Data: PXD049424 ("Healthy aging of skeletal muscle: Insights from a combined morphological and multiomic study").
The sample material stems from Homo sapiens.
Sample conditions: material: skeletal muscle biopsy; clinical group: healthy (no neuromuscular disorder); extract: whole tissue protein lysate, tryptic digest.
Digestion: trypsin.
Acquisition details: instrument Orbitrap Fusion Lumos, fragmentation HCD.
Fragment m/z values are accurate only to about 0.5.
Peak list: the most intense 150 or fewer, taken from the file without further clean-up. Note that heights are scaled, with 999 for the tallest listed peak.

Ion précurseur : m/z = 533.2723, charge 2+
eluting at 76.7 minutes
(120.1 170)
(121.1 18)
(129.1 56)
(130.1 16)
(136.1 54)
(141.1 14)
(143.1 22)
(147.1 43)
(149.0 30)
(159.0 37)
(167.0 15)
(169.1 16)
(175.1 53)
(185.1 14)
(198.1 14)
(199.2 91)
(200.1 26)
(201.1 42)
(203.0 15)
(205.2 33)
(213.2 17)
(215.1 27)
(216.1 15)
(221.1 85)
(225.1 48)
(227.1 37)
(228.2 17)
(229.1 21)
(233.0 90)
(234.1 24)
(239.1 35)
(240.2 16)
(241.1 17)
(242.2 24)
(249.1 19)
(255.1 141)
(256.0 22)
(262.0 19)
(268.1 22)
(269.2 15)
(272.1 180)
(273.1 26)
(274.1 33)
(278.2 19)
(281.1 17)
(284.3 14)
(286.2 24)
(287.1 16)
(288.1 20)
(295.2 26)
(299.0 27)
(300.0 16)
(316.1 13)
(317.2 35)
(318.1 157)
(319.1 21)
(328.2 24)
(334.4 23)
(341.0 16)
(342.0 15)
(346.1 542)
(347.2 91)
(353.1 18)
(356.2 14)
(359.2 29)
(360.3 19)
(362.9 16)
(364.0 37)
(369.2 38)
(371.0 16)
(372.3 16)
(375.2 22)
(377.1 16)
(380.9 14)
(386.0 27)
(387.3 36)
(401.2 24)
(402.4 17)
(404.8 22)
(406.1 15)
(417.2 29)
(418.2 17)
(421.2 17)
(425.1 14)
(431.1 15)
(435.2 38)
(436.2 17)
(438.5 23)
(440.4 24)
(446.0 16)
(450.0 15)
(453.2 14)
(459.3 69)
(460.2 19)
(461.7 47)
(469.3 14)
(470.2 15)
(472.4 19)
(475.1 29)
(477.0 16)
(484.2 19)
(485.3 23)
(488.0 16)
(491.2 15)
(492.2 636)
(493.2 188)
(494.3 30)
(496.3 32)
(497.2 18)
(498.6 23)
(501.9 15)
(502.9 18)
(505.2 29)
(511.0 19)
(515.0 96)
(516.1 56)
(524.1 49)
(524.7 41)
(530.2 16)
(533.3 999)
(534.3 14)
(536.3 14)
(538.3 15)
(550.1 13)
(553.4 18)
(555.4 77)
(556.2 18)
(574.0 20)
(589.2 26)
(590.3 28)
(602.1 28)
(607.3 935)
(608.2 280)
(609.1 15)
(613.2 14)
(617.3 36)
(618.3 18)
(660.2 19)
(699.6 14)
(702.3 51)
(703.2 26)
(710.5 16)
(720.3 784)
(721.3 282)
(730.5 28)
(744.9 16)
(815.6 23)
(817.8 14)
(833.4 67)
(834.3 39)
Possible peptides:
1) (fo)-GFLIDGYPR [90%]
Modified residues: formylation on the N-terminus; Chemical formula: C50H72N12O14; Mass error: +0.9 ppm; Intensity explained: 54%; Bonds covered: 7 of 8; Precursor neutral mass: 1064.530 Da; Order taken from the database: G1-F2
Peak labels:
ion	m/z
F immonium	120.1
Y immonium	136.1
y1	175.1
a2	205.2
b2-18	215.1
b2	233.0
y2-17	255.1
y2	272.1
a3	318.1
b3-18	328.2
b3	346.1
y3	435.2
b4	459.3
b4 isotope	460.2
y4	492.2
y4 isotope	493.2
y5-18	589.2
y5	607.3
y5 isotope	608.2
y6-18	702.3
y6	720.3
y6 isotope	721.3
y7	833.4
y7 isotope	834.3